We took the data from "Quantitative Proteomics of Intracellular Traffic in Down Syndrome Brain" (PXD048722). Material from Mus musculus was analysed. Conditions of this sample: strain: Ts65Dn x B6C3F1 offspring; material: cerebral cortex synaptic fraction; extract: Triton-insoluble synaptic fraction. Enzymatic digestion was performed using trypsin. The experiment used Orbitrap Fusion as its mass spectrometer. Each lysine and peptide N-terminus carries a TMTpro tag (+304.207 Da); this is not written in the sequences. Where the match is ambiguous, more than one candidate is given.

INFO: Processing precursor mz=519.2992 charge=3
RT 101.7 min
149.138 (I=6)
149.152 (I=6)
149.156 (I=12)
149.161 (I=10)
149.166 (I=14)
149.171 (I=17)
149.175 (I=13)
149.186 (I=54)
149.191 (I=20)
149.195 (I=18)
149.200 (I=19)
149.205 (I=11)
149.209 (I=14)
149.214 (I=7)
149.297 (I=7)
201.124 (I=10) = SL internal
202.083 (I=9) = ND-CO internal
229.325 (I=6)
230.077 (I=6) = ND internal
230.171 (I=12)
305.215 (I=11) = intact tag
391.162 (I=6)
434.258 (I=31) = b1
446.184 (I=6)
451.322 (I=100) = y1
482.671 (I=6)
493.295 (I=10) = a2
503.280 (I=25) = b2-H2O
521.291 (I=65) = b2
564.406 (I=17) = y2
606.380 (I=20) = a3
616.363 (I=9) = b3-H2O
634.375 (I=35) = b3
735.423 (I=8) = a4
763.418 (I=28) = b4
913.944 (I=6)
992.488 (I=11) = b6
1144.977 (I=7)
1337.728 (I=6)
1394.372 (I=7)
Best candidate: ESLENDLK
Probability: 99%
Modifications: only the fixed ones
Cleavages seen: 6 of 7
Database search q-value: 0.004
From protein: Programmed cell death 6-interacting protein (Pdcd6ip, Q9WU78)
Position in protein: 567-574
Taxon: Mus musculus